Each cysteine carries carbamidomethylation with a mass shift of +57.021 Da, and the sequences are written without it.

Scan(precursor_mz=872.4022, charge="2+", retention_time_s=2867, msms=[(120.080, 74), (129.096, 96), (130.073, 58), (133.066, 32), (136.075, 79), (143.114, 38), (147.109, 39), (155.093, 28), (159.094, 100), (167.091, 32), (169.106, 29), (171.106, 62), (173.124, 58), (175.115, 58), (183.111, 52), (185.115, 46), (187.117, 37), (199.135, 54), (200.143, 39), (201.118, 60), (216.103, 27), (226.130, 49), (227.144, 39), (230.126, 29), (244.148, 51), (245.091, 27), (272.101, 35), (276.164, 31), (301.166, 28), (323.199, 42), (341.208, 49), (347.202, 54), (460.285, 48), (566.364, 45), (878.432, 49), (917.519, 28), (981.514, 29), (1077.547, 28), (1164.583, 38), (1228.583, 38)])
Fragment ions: 276.164 y2 +TR | 347.202 y3 +A | 460.285 y4 +L | 981.514 y8 | 1228.583 y10 +SC | 917.519 y8-CH4SO | 1077.547 y9-CH4SO | 1164.583 y10-CH4SO | 120.080 Imm-F
First choice: LGTDESCFNM(ox)ILATR, probability 90%
Monoisotopic mass: 1742.7968 Da | Error: -4.0 ppm | Explained intensity: 20% | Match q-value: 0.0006 | Protein: Annexin A7 (Anxa7, Q07076) | Residues: 332-346 | Measured neutral mass: 1742.790 Da | Stretches of unproven order: L1-E5, S6-C7, F8-I11, T14-R15

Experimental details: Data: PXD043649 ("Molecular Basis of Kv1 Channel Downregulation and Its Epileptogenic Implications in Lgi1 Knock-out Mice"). Taxonomy: Mus musculus. The study asks why Kv1 potassium channels are downregulated in Lgi1 knock-out mice, a model of autosomal dominant lateral temporal lobe epilepsy. Kv1.2 complexes were immunoprecipitated from brains or hippocampi of wild type and Lgi1 knock-out juvenile mice in triplicate and analysed by mass spectrometry to compare the Kv1 interactome. Sample details: extract: anti-Kv1.2 immunoprecipitate (CHAPS-solubilised). The proteins underwent trypsin digestion. Analysis was carried out on Q Exactive.